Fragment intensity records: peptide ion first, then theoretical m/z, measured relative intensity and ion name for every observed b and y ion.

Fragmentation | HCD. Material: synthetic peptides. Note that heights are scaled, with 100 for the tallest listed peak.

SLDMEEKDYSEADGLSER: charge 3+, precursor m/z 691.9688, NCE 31
pk 175.119 20 = y1;
pk 201.123 53 = b2;
pk 304.162 4 = y2;
pk 316.150 45 = b3;
pk 391.194 42 = y3;
pk 504.278 13 = y4;
pk 561.299 100 = y5;
pk 576.233 4 = b5;
pk 676.326 81 = y6;
pk 685.315 15 = y12^2;
pk 747.363 76 = y7;
pk 749.836 5 = y13^2;
pk 814.358 9 = y14^2;
pk 876.406 30 = y8;
pk 879.878 20 = y15^2;
pk 937.391 52 = y16^2;
pk 948.398 15 = b8;
pk 963.438 35 = y9;
pk 1111.461 9 = b9;
pk 1126.501 15 = y10;
pk 1241.528 22 = y11

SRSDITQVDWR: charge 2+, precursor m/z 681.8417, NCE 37
pk 175.119 15 = y1;
pk 244.140 3 = b2;
pk 331.172 1 = b3;
pk 361.198 100 = y2;
pk 446.199 17 = b4;
pk 476.225 2 = y3;
pk 559.283 3 = b5;
pk 575.294 1 = y4;
pk 660.331 3 = b6;
pk 703.352 2 = y5;
pk 788.390 6 = b7;
pk 804.400 7 = y6;
pk 887.458 3 = b8;
pk 917.484 7 = y7;
pk 1002.485 44 = b9;
pk 1032.511 2 = y8;
pk 1119.543 6 = y9

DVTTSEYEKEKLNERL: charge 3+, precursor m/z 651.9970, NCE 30
pk 215.103 46 = b2;
pk 288.203 3 = y2;
pk 316.150 11 = b3;
pk 515.306 5 = y8^2;
pk 531.289 8 = y4;
pk 579.828 3 = y9^2;
pk 644.373 8 = y5;
pk 661.359 12 = y10^2;
pk 725.880 11 = y11^2;
pk 769.396 45 = y12^2;
pk 772.468 5 = y6;
pk 819.920 42 = y13^2;
pk 870.444 100 = y14^2;
pk 901.510 5 = y7;
pk 1029.605 3 = y8;
pk 1158.648 2 = y9

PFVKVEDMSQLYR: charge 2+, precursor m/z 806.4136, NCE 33
pk 175.119 16 = y1;
pk 245.128 100 = b2;
pk 338.182 7 = y2;
pk 344.197 31 = b3;
pk 451.266 3 = y3;
pk 472.292 10 = b4;
pk 571.360 10 = b5;
pk 579.325 3 = y4;
pk 634.819 21 = y10^2;
pk 666.357 11 = y5;
pk 684.353 11 = y11^2;
pk 700.403 3 = b6;
pk 757.887 4 = y12^2;
pk 797.397 42 = y6;
pk 815.430 3 = b7;
pk 912.424 27 = y7;
pk 946.470 3 = b8;
pk 1041.467 71 = y8;
pk 1140.535 85 = y9;
pk 1268.630 46 = y10;
pk 1367.699 16 = y11;
pk 1514.767 1 = y12

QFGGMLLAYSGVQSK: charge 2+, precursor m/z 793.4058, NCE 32
pk 147.113 8 = y1;
pk 234.145 30 = y2;
pk 276.134 19 = b2;
pk 333.156 8 = b3;
pk 362.203 33 = y3;
pk 390.177 8 = b4;
pk 461.272 10 = y4;
pk 518.293 32 = y5;
pk 521.218 8 = b5;
pk 605.325 59 = y6;
pk 634.302 6 = b6;
pk 729.376 12 = y14^2;
pk 747.386 2 = b7;
pk 768.389 63 = y7;
pk 818.423 2 = b8;
pk 839.426 100 = y8;
pk 952.510 70 = y9;
pk 1065.594 34 = y10;
pk 1196.634 7 = y11;
pk 1253.656 7 = y12;
pk 1310.677 33 = y13;
pk 1457.746 3 = y14

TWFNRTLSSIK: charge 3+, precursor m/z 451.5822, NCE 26
pk 147.113 7 = y1;
pk 260.197 1 = y2;
pk 288.134 13 = b2;
pk 434.261 3 = y4;
pk 459.772 7 = y8^2;
pk 533.306 100 = y9^2;
pk 626.346 21 = y10^2

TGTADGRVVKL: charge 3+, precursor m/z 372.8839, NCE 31
pk 132.102 44 = y1;
pk 159.076 100 = b2;
pk 260.124 9 = b3;
pk 260.197 62 = y2;
pk 336.232 73 = y6^2;
pk 359.265 6 = y3;
pk 393.745 35 = y7^2;
pk 429.264 54 = y8^2;
pk 479.788 40 = y9^2;
pk 493.275 13 = b10^2;
pk 508.298 50 = y10^2;
pk 758.379 4 = b8;
pk 786.483 72 = y7;
pk 857.520 53 = y8

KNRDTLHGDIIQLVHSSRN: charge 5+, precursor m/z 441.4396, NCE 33
pk 133.061 3 = y1;
pk 257.640 1 = b4^2;
pk 289.162 10 = y2;
pk 300.646 74 = y5^2;
pk 308.164 4 = b5^2;
pk 346.509 21 = b9^3;
pk 350.180 18 = y6^2;
pk 364.706 7 = b6^2;
pk 376.194 15 = y3;
pk 384.204 3 = b10^3;
pk 406.722 15 = y7^2;
pk 433.236 22 = b7^2;
pk 461.746 43 = b8^2;
pk 463.226 81 = y4;
pk 470.752 26 = y8^2;
pk 492.595 3 = y13^3;
pk 514.273 9 = b4;
pk 519.260 100 = b9^2;
pk 527.294 24 = y9^2;
pk 575.802 47 = b10^2;
pk 583.836 4 = y10^2;
pk 600.285 71 = y5;
pk 615.321 3 = b5;
pk 632.344 25 = b11^2;
pk 641.349 3 = y11^2;
pk 669.860 3 = y12^2;
pk 696.373 7 = b12^2;
pk 699.353 24 = y6;
pk 728.405 3 = b6;
pk 812.437 10 = y7;
pk 940.496 3 = y8

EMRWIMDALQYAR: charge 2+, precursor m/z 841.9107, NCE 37
pk 175.119 88 = y1;
pk 246.156 10 = y2;
pk 409.219 12 = y3;
pk 417.191 35 = b3;
pk 481.715 8 = b7^2;
pk 517.233 8 = b8^2;
pk 537.278 16 = y4;
pk 721.399 100 = y6;
pk 777.389 55 = y12^2;
pk 836.426 31 = y7;
pk 847.395 10 = b6;
pk 962.422 65 = b7;
pk 967.467 51 = y8;
pk 1033.459 31 = b8;
pk 1080.551 41 = y9;
pk 1146.543 18 = b9;
pk 1266.630 49 = y10;
pk 1274.602 18 = b10;
pk 1437.665 6 = b11;
pk 1508.703 6 = b12

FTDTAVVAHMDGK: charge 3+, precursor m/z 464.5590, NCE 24
pk 147.113 6 = y1;
pk 204.134 36 = y2;
pk 249.123 40 = b2;
pk 294.134 3 = y5^2;
pk 319.161 3 = y3;
pk 329.652 3 = y6^2;
pk 364.150 3 = b3;
pk 379.187 7 = y7^2;
pk 428.721 13 = y8^2;
pk 450.202 9 = y4;
pk 514.763 26 = y10^2;
pk 572.277 100 = y11^2;
pk 587.261 17 = y5;
pk 622.801 73 = y12^2;
pk 635.304 3 = b6;
pk 658.298 37 = y6;
pk 757.366 64 = y7;
pk 856.435 28 = y8;
pk 927.472 17 = y9;
pk 1028.519 2 = y10